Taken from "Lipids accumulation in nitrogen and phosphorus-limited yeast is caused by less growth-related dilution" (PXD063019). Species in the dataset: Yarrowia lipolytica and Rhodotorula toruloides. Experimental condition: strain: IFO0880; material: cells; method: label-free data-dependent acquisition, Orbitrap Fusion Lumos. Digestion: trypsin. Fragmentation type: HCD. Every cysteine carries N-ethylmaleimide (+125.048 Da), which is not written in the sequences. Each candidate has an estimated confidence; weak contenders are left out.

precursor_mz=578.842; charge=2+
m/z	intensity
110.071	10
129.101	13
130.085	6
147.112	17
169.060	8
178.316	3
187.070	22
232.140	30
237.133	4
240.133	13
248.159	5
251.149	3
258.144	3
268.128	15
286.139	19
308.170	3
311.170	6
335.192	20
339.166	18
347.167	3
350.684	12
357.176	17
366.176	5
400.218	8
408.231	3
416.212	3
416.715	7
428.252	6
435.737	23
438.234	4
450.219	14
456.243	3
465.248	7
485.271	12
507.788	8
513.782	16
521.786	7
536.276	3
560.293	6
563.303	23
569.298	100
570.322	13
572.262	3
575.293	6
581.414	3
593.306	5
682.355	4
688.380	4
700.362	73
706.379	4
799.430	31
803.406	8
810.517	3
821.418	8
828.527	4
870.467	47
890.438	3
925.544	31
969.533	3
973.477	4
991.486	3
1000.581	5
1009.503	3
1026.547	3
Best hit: RVLVITQDGR
Probability: 65%
Precursor neutral mass: 1155.669 Da
Identified fragments: 232.14 = y2 | 347.17 = y3 | 581.41 = b5 | 810.52 = b7 | 925.54 = b8 | 1000.58 = y9